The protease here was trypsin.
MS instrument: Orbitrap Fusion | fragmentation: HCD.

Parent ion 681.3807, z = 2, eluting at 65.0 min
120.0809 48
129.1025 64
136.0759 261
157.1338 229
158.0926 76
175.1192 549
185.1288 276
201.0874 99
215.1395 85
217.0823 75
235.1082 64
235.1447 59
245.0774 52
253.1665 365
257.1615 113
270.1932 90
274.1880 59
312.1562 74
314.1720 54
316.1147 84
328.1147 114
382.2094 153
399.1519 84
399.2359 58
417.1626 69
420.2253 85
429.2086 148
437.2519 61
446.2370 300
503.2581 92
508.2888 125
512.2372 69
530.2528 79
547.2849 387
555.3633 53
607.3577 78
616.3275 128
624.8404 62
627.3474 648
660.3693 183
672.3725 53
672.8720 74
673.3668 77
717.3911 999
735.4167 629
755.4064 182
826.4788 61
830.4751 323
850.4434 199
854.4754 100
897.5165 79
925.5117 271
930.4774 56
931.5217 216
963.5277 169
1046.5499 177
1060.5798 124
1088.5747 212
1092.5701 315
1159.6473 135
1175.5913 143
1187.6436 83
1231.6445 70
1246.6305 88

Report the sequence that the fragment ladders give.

The 2+ precursor at m/z 681.3807 corresponds to a neutral mass of 1360.747 Da.

y series, C-terminal end first, starting from the mass of water plus a proton (19.018):
y1 175.1192: +156.1014 = R
y2 274.1880: +99.0688 = V
y3 437.2519: +163.0639 = Y
y4 508.2888: +71.0369 = A
y5 607.3577: +99.0689 = V
y6 735.4167: +128.0590 = Q
y7 850.4434: +115.0267 = D
y8 963.5277: +113.0843 = L/I
y9 1092.5701: +129.0424 = E
MH+ exceeds the last y ion by 269.18, corresponding to a gap, perhaps L/I + R

b series | from N-terminus | start H+ (1.007):
b2 270.1932: +269.1859 = a gap, perhaps L/I + R
b3 399.2359: +129.0427 = E
b5 627.3474: +228.1115 = a gap, perhaps D + L/I, or E + V, or M + P
b6 755.4064: +128.0590 = Q
b7 854.4754: +99.0690 = V
b8 925.5117: +71.0363 = A
b9 1088.5747: +163.0630 = Y
b10 1187.6436: +99.0689 = V
Gap between the last b ion and the whole peptide (MH+, less water): 156.10 = R

What the steps support is <gap 269.1859>ELDQVAYVR; they leave the rest open. L = Leu or Ile.

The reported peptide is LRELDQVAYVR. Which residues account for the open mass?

LR weighs 269.185, for the gap of 269.1859.
Its calculated mass is 1360.746 Da, and the precursor gives 1360.747.

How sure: very strong
Annotation:
m/z 136.0759: Imm-Y
m/z 158.0926: y1-NH3
m/z 175.1192: y1
m/z 235.1082: AY internal
m/z 253.1665: b2-NH3
m/z 257.1615: y2-NH3
m/z 270.1932: b2
m/z 274.1880: y2
m/z 382.2094: b3-NH3
m/z 399.2359: b3
m/z 420.2253: y3-NH3
m/z 437.2519: y3
m/z 508.2888: y4
m/z 607.3577: y5
m/z 616.3275: y10-NH3²⁺
m/z 624.8404: y10²⁺
m/z 627.3474: b5
m/z 672.3725: precursor-H2O²⁺
m/z 672.8720: precursor-NH3²⁺
m/z 735.4167: y6
m/z 755.4064: b6
m/z 826.4788: a7
m/z 850.4434: y7
m/z 854.4754: b7
m/z 897.5165: a8
m/z 925.5117: b8
m/z 963.5277: y8
m/z 1060.5798: a9
m/z 1088.5747: b9
m/z 1092.5701: y9
m/z 1159.6473: a10
m/z 1187.6436: b10
m/z 1231.6445: y10-NH3
Probable co-eluting peptide: IAEDTLGITPSSR/2 at m/z 680.36, with b2 185.1288, b3 314.1720, y4 446.2370, y5 547.2849, y6 660.3693, y7 717.3911, y8 830.4751, y9 931.5217, y10 1046.5499, y11 1175.5913, y12 1246.6305